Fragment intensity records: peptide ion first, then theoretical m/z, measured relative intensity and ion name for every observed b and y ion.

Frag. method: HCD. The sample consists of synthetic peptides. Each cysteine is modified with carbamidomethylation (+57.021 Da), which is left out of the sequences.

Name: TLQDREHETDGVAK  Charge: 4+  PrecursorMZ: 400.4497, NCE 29
<peaks>
(147.113 64) y1
(215.139 17) b2
(218.150 80) y2
(295.661 1) y6++
(317.218 7) y3
(374.240 46) y4
(381.191 5) y10+++
(409.186 2) b10+++
(419.534 2) y11+++
(428.712 6) y8++
(440.717 21) b7++
(462.220 61) y12+++
(489.267 29) y5
(499.915 100) y13+++
(505.239 16) b8++
(555.762 2) b9++
(571.283 10) y10++
(590.314 46) y6
(613.276 9) b10++
(614.326 2) b5
(628.797 39) y11++
(641.787 35) b11++
(692.826 39) y12++
(719.357 23) y7
(743.368 6) b6
(880.427 4) b7
</peaks>

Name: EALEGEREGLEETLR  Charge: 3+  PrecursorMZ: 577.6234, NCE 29
<peaks>
(175.119 5) y1
(201.087 12) b2
(314.171 1) b3
(389.251 6) y3
(518.293 9) y4
(551.796 7) y9++
(616.318 5) y10++
(644.828 100) y11++
(647.336 13) y5
(709.350 71) y12++
(760.420 2) y6
(765.892 40) y13++
(801.410 5) y14++
(817.441 2) y7
</peaks>

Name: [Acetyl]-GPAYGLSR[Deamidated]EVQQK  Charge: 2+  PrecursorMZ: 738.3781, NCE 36
<peaks>
(147.113 6) y1
(197.092 90) b2
(268.129 100) b3
(275.171 8) y2
(403.230 8) y3
(431.193 17) b4
(488.214 22) b5
(502.298 15) y4
(601.298 3) b6
(631.341 16) y5
(788.426 1) y6
(875.458 8) y7
(988.542 3) y8
(1045.564 14) y9
(1208.627 4) y10
</peaks>

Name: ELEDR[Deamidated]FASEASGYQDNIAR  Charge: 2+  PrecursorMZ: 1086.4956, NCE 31
<peaks>
(175.119 11) y1
(243.134 17) b2
(246.156 18) y2
(359.240 8) y3
(372.177 4) b3
(473.283 32) y4
(487.203 9) b4
(588.310 16) y5
(644.289 4) b5
(716.369 25) y6
(879.432 18) y7
(936.453 58) y8
(1023.485 82) y9
(1094.522 94) y10
(1223.565 48) y11
(1310.597 100) y12
(1381.634 87) y13
(1528.703 51) y14
</peaks>

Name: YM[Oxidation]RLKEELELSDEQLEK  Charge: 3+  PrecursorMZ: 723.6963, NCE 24
<peaks>
(147.113 18) y1
(276.155 12) y2
(311.106 3) b2
(354.697 4) b5++
(389.239 6) y3
(419.218 5) b6++
(483.739 27) b7++
(517.298 14) y4
(540.281 59) b8++
(580.291 6) b4
(604.803 89) b9++
(646.341 22) y5
(661.345 100) b10++
(704.861 24) b11++
(708.386 11) b5
(761.368 29) y6
(762.374 35) b12++
(826.895 16) b13++
(837.429 11) b6
(848.400 93) y7
(890.925 19) b14++
(947.467 16) b15++
(961.484 73) y8
(966.471 4) b7
(1011.988 35) b16++
(1090.526 39) y9
(1203.610 4) y10
</peaks>

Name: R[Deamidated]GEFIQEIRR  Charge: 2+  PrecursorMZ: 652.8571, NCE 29
<peaks>
(175.119 37) y1
(331.220 2) y2
(344.156 4) b3
(444.304 14) y3
(481.283 39) y7++
(545.804 12) y8++
(565.801 3) b9++
(573.347 2) y4
(574.315 100) y9++
(701.405 10) y5
(814.489 4) y6
(961.558 7) y7
(1130.595 28) b9
(1147.622 6) y9
</peaks>

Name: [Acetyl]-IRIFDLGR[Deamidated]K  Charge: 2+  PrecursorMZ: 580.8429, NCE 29
<peaks>
(147.113 59) y1
(312.203 5) b2
(344.195 3) b5++
(361.219 3) y3
(474.303 40) y4
(687.382 100) b5
(800.466 28) b6
(857.488 44) b7
(1014.573 17) b8
</peaks>

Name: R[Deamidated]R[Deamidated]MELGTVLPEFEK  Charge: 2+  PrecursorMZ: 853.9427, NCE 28
<peaks>
(147.113 2) y1
(276.155 3) y2
(315.178 10) b2
(423.224 8) y3
(552.266 3) y4
(575.261 3) b4
(649.319 100) y5
(762.403 36) y6
(861.472 18) y7
(962.519 19) y8
(1019.541 83) y9
(1132.625 34) y10
(1261.667 22) y11
(1392.708 46) y12
</peaks>

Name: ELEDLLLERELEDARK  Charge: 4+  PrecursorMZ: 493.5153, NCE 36
<peaks>
(147.113 3) y1
(187.629 5) y3++
(243.134 6) b2
(245.143 2) y4++
(303.214 1) y2
(374.251 52) y3
(382.535 1) y9+++
(420.230 6) y10+++
(457.925 3) y11+++
(487.203 2) b4
(489.278 13) y4
(508.778 11) y8++
(573.299 42) y9++
(618.321 9) y5
(620.825 8) b10++
(629.841 100) y10++
(677.367 4) b11++
(686.383 55) y11++
(731.405 3) y6
(742.925 10) y12++
(800.439 5) y13++
(860.447 3) y7
(864.960 1) y14++
(1111.599 3) b9
</peaks>

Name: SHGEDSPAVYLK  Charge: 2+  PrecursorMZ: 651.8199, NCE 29
<peaks>
(147.113 16) y1
(225.098 92) b2
(260.197 16) y2
(282.120 11) b3
(411.162 11) b4
(423.260 25) y3
(440.693 8) b9++
(526.189 10) b5
(608.304 40) y11++
(613.221 4) b6
(690.419 10) y6
(777.451 12) y7
(781.311 13) b8
(880.380 32) b9
(892.477 10) y8
(1021.520 11) y9
(1043.443 20) b10
(1078.542 100) y10
(1156.527 10) b11
</peaks>